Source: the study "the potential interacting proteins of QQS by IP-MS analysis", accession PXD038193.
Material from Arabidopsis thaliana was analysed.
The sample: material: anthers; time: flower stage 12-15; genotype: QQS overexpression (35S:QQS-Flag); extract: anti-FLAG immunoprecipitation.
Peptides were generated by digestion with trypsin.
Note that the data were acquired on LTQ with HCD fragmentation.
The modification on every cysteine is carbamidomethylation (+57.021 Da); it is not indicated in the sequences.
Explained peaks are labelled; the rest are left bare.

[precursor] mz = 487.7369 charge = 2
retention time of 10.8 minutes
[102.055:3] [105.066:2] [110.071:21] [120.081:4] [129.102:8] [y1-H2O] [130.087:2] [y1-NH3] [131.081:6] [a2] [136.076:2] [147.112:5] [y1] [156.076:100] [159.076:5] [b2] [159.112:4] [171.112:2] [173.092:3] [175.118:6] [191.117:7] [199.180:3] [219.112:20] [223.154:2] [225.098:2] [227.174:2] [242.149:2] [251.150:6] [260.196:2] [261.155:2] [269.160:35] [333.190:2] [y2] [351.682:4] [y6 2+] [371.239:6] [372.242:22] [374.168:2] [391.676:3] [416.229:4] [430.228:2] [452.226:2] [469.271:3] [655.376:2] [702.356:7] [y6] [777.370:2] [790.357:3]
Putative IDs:
1. SANPSANWK, probability 0.70
Observed mass: 973.459 Da